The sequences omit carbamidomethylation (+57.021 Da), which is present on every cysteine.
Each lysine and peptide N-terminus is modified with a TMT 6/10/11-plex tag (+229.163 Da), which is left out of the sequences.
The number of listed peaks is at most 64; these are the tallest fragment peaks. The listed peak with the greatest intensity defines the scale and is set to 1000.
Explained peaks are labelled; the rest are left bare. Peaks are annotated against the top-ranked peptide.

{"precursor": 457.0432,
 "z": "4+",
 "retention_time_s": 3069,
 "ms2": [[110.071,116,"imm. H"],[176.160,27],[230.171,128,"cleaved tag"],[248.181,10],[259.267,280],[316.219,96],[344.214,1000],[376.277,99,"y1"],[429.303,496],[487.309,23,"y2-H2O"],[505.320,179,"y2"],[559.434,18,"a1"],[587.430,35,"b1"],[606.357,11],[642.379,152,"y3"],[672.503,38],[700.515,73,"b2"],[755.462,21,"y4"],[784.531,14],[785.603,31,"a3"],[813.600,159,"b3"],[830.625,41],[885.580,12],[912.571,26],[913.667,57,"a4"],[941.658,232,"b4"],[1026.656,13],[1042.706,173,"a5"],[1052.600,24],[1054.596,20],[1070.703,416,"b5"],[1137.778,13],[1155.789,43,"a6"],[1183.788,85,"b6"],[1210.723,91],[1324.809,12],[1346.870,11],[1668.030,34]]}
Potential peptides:
1. KILQELHEK - 0.99
Modified residues: only the fixed ones
Elemental formula: C75[13C]12H148N17[15N]3O21
Monoisotopic mass: 1824.1442 Da
Backbone bonds with an ion: 8 of 8
Taxon: Bacillus subtilis
Measured neutral mass: 1824.144 Da
Residues whose order the peaks leave open: none

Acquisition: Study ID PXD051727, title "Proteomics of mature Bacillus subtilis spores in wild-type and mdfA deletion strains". Organism of origin: Bacillus subtilis PY79. Conditions of this sample: strain: PY79; material: mature spores; extract: high pH reversed-phase peptide fraction; fraction: 6. For digestion, trypsin was used. Acquisition instrument: Orbitrap Fusion.